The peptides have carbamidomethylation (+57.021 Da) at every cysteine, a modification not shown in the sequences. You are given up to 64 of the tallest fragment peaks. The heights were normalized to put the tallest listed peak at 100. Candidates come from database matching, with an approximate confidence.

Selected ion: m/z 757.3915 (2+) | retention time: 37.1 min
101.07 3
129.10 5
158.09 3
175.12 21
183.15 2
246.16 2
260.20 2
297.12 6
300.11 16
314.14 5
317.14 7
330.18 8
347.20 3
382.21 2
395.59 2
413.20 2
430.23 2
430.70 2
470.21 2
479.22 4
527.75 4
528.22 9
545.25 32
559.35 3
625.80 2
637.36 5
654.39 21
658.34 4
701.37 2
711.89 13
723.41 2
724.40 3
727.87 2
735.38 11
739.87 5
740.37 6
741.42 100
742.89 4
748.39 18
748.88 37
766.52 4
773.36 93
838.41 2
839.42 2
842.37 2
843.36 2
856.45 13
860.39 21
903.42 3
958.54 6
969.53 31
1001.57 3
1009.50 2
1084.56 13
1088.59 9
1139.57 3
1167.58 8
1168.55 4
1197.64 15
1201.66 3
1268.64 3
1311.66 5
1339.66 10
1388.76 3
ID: CRLDIDSPPITAR (very high)
PTMs: only the fixed ones | Chemical formula: C63H108N20O21S | Backbone bonds with an ion: 11 of 12 | Protein match: Pyruvate kinase PKM (PKM, P14618) | Location: 31-43 | Precursor neutral mass: 1512.768 Da | Residues whose order the peaks leave open: C1-R2
Fragment assignments:
m/z 175.12: y1
m/z 246.16: y2
m/z 347.20: y3
m/z 654.39: y6
m/z 741.42: y7
m/z 856.45: y8
m/z 969.53: y9
m/z 1084.56: y10
m/z 1197.64: y11
m/z 317.14: b2
m/z 430.23: b3
m/z 545.25: b4
m/z 658.34: b5
m/z 773.36: b6
m/z 860.39: b7
m/z 430.70: b7^2
m/z 479.22: b8^2
m/z 527.75: b9^2
m/z 1167.58: b10
m/z 1339.66: b12
m/z 158.09: y1-17
m/z 330.18: y3-17
m/z 637.36: y6-17
m/z 723.41: y7-18
m/z 724.40: y7-17
m/z 839.42: y8-17
m/z 300.11: b2-17
m/z 413.20: b3-17
m/z 528.22: b4-17
m/z 843.36: b7-17
m/z 470.21: b8-18^2
m/z 1311.66: a12
m/z 748.39: precursor-18^2
m/z 748.88: precursor-17^2

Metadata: The sample under study is from Homo sapiens. Dissociation method: HCD.